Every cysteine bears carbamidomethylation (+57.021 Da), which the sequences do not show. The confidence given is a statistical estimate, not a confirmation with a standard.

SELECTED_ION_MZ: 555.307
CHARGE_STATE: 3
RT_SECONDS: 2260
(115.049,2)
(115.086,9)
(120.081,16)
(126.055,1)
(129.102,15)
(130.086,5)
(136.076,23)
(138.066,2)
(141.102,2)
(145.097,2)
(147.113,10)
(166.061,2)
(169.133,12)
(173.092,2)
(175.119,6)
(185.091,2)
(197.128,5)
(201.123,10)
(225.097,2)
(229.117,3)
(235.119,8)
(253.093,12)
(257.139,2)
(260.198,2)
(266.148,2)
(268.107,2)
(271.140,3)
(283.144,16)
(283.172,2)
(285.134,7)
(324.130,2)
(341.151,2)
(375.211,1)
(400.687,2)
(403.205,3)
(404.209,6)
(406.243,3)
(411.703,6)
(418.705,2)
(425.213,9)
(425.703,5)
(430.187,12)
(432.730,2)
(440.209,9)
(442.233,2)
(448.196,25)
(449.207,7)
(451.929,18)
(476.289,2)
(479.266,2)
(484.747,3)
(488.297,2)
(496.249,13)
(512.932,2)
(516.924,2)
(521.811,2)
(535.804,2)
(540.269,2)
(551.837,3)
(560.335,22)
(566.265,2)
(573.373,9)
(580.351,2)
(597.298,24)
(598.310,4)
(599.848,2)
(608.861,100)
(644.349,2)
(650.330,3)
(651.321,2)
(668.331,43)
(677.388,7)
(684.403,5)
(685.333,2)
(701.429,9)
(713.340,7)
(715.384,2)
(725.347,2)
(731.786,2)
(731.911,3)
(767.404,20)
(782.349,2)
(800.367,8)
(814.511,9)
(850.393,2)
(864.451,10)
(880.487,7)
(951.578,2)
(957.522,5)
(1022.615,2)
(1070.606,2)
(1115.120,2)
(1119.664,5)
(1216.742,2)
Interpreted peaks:
  120.081 Imm-F
  129.102 y1-H2O
  130.086 y1-NH3
  136.076 Imm-Y
  147.113 y1
  235.119 HP internal
  257.139 FH-CO internal
  260.198 y2
  266.148 PPA internal
  283.144 a2
  285.134 FH internal
  403.205 HPPA internal
  406.243 y10 3+
  425.703 b7 2+
  430.187 b3-H2O
  448.196 b3
  451.929 y11 3+
  476.289 y7 2+
  560.335 y9 2+
  573.373 y4
  608.861 y10 2+
  644.349 PPAHLQ internal
  677.388 y11 2+
  684.403 y5-NH3
  701.429 y5
  713.340 b6
  814.511 y6
  850.393 b7
  951.578 y7
  1022.615 y8
  1119.664 y9
Rank 1: YFHPPAHLQAK[GG]IK [near certain, 99%]
Mods: a diglycine remnant of ubiquitin on K11 | Chemical formula: C79H118N22O18 | Monoisotopic mass: 1662.8994 Da | Share of listed intensity explained: 53% | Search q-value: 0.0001 | Order not shown by the fragments: Y1-F2, A10-K11

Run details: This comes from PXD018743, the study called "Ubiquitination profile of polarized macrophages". Origin (species): Mus musculus. Sample details: material: macrophages; treatment: vehicle (PBS); extract: K-ε-GG ubiquitin remnant peptide enrichment. Enzyme: trypsin. Peptides were fragmented with HCD and the spectra were recorded on Q Exactive.